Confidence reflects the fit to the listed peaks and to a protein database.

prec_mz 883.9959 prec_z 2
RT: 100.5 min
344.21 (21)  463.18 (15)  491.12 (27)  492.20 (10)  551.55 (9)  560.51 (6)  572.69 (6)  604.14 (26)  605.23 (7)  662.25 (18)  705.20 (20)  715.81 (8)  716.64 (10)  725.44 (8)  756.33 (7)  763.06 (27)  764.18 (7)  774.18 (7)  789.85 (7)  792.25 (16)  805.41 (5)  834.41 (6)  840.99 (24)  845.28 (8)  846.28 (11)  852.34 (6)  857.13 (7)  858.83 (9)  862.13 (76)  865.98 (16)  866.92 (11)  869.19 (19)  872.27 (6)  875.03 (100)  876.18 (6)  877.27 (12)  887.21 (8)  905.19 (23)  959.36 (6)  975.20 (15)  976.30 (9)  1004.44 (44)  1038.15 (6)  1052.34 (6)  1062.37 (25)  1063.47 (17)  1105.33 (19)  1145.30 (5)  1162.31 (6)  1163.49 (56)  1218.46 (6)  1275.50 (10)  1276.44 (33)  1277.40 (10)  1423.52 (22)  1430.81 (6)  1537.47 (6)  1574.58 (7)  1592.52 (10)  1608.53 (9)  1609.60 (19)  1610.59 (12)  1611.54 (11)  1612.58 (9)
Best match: [TMT6plex]-NFLTSLVTGLSTER, almost certain, 99%
Modifications: a TMT 6/10/11-plex tag on the N-terminus; Elemental formula: C75[13C]4H132N19[15N]O25; Bonds covered: 11 of 13; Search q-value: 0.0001; Protein: E3 ubiquitin-protein ligase listerin (Ltn1, Q6A009); Protein's organism: Mus musculus
Ion assignments: 344.21: b1, 463.18: a2, 491.12: b2, 604.14: b3, 662.25: y6, 705.20: b4, 763.06: y7, 774.18: b5-H2O, 792.25: b5, 845.28: y8-NH3, 862.13: y8, 875.03: precursor-H2O²⁺, 877.27: a6, 887.21: b6-H2O, 905.19: b6, 975.20: y9, 976.30: y9 isotope, 1004.44: b7, 1062.37: y10, 1063.47: y10 isotope, 1105.33: b8, 1162.31: b9, 1163.49: y11, 1275.50: b10, 1276.44: y12, 1277.40: y12 isotope, 1423.52: y13, 1574.58: b13-H2O, 1592.52: b13

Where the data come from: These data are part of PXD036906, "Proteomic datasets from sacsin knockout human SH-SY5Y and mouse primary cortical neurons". The biological source of the sample is Mus musculus. The digestion used trypsin. Fragmentation used: CID. Low-resolution MS/MS; allow 0.5 m/z on fragment masses.